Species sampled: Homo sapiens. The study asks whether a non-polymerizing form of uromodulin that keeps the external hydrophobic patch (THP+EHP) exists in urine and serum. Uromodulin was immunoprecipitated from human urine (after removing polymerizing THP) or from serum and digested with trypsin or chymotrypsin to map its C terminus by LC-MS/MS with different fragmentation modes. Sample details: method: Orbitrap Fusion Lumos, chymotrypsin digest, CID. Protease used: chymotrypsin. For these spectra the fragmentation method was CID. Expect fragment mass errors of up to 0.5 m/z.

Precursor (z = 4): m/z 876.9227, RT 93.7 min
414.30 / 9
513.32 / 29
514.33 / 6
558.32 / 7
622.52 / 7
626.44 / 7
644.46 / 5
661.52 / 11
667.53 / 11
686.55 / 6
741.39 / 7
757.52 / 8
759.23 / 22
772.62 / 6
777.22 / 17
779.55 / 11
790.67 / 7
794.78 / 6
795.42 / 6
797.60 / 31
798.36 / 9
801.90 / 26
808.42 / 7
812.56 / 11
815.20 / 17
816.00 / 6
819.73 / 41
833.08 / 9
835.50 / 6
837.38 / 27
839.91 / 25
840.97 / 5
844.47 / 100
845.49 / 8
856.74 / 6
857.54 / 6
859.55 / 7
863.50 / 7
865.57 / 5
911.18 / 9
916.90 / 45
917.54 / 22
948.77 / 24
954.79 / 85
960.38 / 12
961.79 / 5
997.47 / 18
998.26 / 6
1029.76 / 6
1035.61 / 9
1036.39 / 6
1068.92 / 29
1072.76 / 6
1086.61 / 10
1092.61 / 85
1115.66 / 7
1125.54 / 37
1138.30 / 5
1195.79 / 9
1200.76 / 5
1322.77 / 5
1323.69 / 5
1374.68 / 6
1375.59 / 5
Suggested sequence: RC(+57.02)EGRVEVEQKGQWGTVC(+57.02)DDGWDIKDVAVL (very strong)
Elemental formula: C149H234N44O50S2; Precursor error: +1.6 ppm; Matched intensity: 49%; Taxon: Homo sapiens; Order not fixed by the main ion series: R1-Q10, G12-V17, C18-D19, D20-D23, V27-A28
Ion assignments:
414.30 / 9 ?
513.32 / 29 ?
514.33 / 6 ?
558.32 / 7 ?
622.52 / 7 b10++
626.44 / 7 y6-H2O+
644.46 / 5 y6+
661.52 / 11 ?
667.53 / 11 b17+++
686.55 / 6 b11++
741.39 / 7 b6-NH3+
757.52 / 8 y7+
759.23 / 22 b19+++
772.62 / 6 ?
777.22 / 17 ?
779.55 / 11 ?
790.67 / 7 ?
794.78 / 6 ?
795.42 / 6 ?
797.60 / 31 y21+++ or b20+++
798.36 / 9 ?
801.90 / 26 ?
808.42 / 7 ?
812.56 / 11 ?
815.20 / 17 ?
816.00 / 6 ?
819.73 / 41 ?
833.08 / 9 ?
835.50 / 6 ?
837.38 / 27 ?
839.91 / 25 ?
840.97 / 5 ?
844.47 / 100 y15-H2O++
845.49 / 8 ?
856.74 / 6 ?
857.54 / 6 ?
859.55 / 7 ?
863.50 / 7 ?
865.57 / 5 ?
911.18 / 9 ?
916.90 / 45 b23+++ or y24+++
917.54 / 22 ?
948.77 / 24 ?
954.79 / 85 b24+++
960.38 / 12 ?
961.79 / 5 ?
997.47 / 18 b25+++
998.26 / 6 ?
1029.76 / 6 ?
1035.61 / 9 b26+++
1036.39 / 6 ?
1068.92 / 29 ?
1072.76 / 6 ?
1086.61 / 10 ?
1092.61 / 85 b28+++
1115.66 / 7 ?
1125.54 / 37 b29+++
1138.30 / 5 b19++
1195.79 / 9 y21++ or b20++
1200.76 / 5 ?
1322.77 / 5 ?
1323.69 / 5 ?
1374.68 / 6 ?
1375.59 / 5 ?